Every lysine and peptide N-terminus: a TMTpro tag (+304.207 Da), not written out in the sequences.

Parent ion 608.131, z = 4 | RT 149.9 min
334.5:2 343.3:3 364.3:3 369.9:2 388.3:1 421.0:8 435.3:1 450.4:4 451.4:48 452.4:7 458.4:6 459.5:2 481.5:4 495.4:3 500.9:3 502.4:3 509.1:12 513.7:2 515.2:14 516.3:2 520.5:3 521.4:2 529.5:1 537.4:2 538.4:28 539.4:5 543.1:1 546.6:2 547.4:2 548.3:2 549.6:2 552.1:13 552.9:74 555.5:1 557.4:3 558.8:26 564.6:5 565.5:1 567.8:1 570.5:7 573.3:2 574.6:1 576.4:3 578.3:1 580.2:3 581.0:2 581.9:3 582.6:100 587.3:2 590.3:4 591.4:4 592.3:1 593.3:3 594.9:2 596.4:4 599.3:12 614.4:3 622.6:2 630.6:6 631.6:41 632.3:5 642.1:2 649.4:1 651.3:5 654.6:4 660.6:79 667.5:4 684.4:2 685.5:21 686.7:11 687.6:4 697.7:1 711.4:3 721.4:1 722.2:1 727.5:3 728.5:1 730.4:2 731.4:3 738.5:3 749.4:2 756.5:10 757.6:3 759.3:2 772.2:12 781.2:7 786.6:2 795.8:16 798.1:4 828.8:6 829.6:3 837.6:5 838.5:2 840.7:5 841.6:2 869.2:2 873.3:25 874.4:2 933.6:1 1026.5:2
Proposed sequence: KLFYVLSTLAFSK, probability 99%
Mods: only the fixed ones; Chemical formula: C99[13C]21H192N18[15N]6O27; Theoretical neutral mass: 2428.4915 Da; Matched intensity: 21%; Cleavages seen: 4 of 12; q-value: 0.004; Neutral mass: 2428.495 Da; Order not fixed by the main ion series: K1-L9
Fragment annotation: 451.4 [y1]; 538.4 [y2]; 685.5 [y3]; 756.5 [y4]; 873.3 [b10^2+]; 667.5 [y3-18]; 772.2 [b8-18^2+]; 452.4 [y1 iso1]; 539.4 [y2 iso1]; 757.6 [y4 iso1]

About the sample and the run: Sample from Homo sapiens. Sample conditions: strain: HEK293T; material: cultured cells; extract: AHA-labelled newly synthesized proteins, streptavidin enrichment. The digesting enzyme was trypsin. Data were collected with CID fragmentation on Orbitrap Fusion Lumos. MS2 resolution: low (0.5 m/z tolerance).